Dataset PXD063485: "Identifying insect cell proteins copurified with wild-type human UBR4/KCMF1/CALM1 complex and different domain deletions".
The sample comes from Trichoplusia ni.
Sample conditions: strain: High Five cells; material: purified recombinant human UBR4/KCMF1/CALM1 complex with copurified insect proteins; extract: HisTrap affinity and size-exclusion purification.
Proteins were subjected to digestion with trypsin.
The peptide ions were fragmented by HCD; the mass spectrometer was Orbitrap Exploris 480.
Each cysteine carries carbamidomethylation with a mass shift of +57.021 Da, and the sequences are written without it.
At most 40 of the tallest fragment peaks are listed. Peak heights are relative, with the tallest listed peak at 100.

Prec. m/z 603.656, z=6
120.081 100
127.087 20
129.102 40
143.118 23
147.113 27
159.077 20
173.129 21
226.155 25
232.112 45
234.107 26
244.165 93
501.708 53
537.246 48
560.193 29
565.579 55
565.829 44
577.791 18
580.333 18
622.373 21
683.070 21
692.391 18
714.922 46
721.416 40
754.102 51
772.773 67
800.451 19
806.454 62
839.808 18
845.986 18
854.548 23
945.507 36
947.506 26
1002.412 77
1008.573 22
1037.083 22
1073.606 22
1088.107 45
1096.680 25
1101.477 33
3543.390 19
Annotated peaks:
147.113: y1
244.165: y2
854.548: y7
1096.680: y9
622.373: y10 2+
683.070: y17 3+
721.416: y18 3+
772.773: y20 3+
806.454: y21 3+
560.193: b4
1002.412: b10
501.708: b10 2+
1101.477: b11
129.102: y1-H2O
226.155: y2-H2O
159.077: int(GT)
120.081: F immonium
Assignment: FCDHIGTGGGVVTGPDLYRVSGKFELLDRILPK
Est. probability: 0.90
Could also be: none in contention
PTMs: only the fixed ones | Chemical formula: C163H258N44O47S | Calculated mass: 3615.8872 Da | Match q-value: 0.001 | From protein: ATP-dependent helicase brm (LOC113492515, A0A7E5VBY5) | Protein positions: 1161-1193 | Organism: Trichoplusia ni | Neutral mass: 3615.892 Da | Order not fixed by the main ion series: F1-H4, I5-G10, G14-P15, L17-K23, E25-L26, L27-L31